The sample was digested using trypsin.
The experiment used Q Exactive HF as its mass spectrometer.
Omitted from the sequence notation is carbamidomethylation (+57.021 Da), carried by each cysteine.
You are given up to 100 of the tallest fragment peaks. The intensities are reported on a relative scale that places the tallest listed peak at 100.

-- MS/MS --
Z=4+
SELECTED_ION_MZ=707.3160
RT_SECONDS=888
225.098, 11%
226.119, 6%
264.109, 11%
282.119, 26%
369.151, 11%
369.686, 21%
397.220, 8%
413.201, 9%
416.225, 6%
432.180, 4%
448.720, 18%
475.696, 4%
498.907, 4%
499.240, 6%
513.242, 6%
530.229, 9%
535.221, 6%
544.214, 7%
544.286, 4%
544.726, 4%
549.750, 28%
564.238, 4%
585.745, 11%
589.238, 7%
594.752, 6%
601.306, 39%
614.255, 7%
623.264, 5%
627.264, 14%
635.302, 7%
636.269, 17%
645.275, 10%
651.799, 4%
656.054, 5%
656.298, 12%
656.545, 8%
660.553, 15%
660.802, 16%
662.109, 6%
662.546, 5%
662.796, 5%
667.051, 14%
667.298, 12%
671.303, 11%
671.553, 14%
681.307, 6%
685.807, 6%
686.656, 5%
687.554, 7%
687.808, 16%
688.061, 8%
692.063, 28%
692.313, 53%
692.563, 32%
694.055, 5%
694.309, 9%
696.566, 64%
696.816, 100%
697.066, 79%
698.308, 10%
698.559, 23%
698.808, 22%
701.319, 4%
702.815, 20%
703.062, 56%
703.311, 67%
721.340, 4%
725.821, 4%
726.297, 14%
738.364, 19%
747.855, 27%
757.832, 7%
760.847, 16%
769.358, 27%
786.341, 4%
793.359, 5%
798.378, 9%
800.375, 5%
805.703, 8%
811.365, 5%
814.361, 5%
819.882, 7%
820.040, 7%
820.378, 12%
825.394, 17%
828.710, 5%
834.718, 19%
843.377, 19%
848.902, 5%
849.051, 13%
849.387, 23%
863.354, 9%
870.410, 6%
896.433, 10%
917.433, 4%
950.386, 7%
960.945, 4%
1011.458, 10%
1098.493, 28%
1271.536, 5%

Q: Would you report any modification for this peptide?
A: Yes, it has citrullination on R16.

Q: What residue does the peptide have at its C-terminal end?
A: R, that is, arginine.

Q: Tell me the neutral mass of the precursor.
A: The neutral mass is 2825.235 Da, from (m/z − 1.00728) × 4.

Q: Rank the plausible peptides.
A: SGHSGYHHSHTTPQGR[Deamidated]SDASHGQSGPR (90%)

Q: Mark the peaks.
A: 416.225 is y4+ | 544.286 is y5+ +Q | 601.306 is y6+ +G | 738.364 is y7+ +H | 369.686 is y7++ | 825.394 is y8+ +S | 413.201 is y8++ | 896.433 is y9+ +A | 448.720 is y9++ | 1011.458 is y10+ +D | 1098.493 is y11+ +S | 549.750 is y11++ | 769.358 is y15++ | 513.242 is y15+++ | 819.882 is y16++ +T | 870.410 is y17++ +T | 820.040 is y23+++ | 849.051 is y24+++ +S | 671.303 is y25++++ +H | 282.119 is b3+ +SGH | 369.151 is b4+ +S | 589.238 is b6+ +GY | 726.297 is b7+ +H | 863.354 is b8+ +H | 432.180 is b8++ | 950.386 is b9+ +S | 475.696 is b9++ | 594.752 is b11++ +HT | 645.275 is b12++ +T | 757.832 is b14++ +PQ | 786.341 is b15++ +G | 721.340 is y7-NH3+ | 760.847 is y15-NH3++ | 811.365 is y16-NH3++ | 264.109 is b3-H2O+ | 535.221 is b10-H2O++ | 585.745 is b11-H2O++ | 1271.536 is b12-H2O+ | 636.269 is b12-H2O++ | 702.815 is parent-H2O++++ | 703.062 is parent-NH3++++ | 671.553 is y25++++ M+1 | 703.311 is parent-NH3++++ M+1 | 820.378 is y23+++ M+1 | 849.387 is y24+++ M+1